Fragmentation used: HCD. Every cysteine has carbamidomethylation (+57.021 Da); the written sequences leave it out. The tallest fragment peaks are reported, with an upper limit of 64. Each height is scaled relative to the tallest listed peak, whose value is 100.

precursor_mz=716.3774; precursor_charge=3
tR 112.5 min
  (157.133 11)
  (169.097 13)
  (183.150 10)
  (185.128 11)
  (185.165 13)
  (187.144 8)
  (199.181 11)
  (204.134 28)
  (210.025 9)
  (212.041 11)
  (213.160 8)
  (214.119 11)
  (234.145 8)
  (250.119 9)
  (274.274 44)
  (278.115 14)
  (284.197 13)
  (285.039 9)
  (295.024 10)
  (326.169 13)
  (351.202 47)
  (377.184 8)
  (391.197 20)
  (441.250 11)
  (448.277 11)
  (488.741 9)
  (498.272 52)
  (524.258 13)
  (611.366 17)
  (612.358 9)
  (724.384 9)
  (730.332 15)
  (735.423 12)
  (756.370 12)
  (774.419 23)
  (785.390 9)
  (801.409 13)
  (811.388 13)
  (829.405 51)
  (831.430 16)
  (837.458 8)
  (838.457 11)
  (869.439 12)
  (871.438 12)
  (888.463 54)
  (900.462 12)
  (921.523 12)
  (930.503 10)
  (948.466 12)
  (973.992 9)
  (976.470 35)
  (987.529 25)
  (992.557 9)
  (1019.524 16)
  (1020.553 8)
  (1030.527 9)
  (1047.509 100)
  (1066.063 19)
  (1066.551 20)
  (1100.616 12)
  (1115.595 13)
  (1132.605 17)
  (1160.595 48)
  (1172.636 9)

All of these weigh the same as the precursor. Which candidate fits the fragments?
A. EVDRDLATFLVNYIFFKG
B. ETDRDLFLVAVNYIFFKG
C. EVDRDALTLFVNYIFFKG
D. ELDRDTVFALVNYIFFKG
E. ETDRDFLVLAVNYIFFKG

D; ELDRDTVFALVNYIFFKG. b and y ions matched in the spectrum: 11 for A, 9 for B, 8 for C, 14 for D and 10 for E.

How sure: 0.99
Peak annotations: internal AL-CO = 157.133, internal AL = 185.128, internal LV-CO = 185.165, y2 = 204.134, internal LV = 213.160, internal VN = 214.119, internal NY-CO = 250.119, internal NY = 278.115, internal ALV = 284.197, y3 = 351.202, internal VNY = 377.184, internal NYI = 391.197, b8++ = 488.741, y4 = 498.272, b9++ = 524.258, b6 = 730.332, y6 = 774.419, a7 = 801.409, b7-H2O = 811.388, b7 = 829.405, y7-NH3 = 871.438, y7 = 888.463, b8 = 976.470, y8 = 987.529, b9 = 1047.509, y9 = 1100.616, a10 = 1132.605, b10 = 1160.595